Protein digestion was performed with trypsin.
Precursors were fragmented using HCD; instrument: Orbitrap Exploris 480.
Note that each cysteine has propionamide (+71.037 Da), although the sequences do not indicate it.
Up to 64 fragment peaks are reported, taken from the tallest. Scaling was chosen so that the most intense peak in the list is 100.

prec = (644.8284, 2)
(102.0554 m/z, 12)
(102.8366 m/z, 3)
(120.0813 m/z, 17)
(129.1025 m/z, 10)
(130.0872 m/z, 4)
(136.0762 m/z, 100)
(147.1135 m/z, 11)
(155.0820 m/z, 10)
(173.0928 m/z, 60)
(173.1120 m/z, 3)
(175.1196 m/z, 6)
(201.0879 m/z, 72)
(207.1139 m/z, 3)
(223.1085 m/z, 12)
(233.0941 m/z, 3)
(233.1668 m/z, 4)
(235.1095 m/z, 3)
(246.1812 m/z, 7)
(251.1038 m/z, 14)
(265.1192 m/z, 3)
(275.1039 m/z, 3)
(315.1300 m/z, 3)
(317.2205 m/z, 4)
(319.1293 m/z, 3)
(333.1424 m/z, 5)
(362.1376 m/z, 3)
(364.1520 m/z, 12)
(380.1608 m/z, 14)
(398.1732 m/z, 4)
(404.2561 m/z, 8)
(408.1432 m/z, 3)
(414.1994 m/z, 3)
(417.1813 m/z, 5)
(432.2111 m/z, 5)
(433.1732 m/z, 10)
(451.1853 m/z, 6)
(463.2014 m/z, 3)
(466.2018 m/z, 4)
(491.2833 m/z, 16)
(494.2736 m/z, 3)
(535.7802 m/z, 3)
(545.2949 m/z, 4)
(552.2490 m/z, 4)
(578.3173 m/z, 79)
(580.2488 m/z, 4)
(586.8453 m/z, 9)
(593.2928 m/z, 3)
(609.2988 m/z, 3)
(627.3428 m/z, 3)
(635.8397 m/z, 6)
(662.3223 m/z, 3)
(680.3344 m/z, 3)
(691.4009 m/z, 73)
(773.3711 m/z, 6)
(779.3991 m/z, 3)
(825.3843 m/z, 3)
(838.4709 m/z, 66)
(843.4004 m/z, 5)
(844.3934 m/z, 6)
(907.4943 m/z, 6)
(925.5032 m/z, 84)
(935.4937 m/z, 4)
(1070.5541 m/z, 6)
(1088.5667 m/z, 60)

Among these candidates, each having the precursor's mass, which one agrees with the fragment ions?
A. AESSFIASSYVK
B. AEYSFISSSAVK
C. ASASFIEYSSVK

AEYSFISSSAVK, listed as B.

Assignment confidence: firm, 99%
Assigned peaks: {"102.0554": "imm. E", "120.0813": "imm. F", "129.1025": "y1-18", "130.0872": "y1-17", "136.0762": "imm. Y", "147.1135": "y1", "173.0928": "a2", "201.0879": "b2", "207.1139": "int. SF-28", "223.1085": "int. YS-28", "233.0941": "int. YS-18", "235.1095": "int. SF", "246.1812": "y2", "251.1038": "int. YS", "317.2205": "y3", "333.1424": "int. SSSA", "364.1520": "b3", "380.1608": "int. YSF-18", "398.1732": "int. YSF", "404.2561": "y4", "433.1732": "b4-18", "451.1853": "b4", "491.2833": "y5", "535.7802": "y10-18^2", "578.3173": "y6", "580.2488": "b5-18", "691.4009": "y7", "838.4709": "y8", "907.4943": "y9-18", "925.5032": "y9", "1070.5541": "y10-18", "1088.5667": "y10"}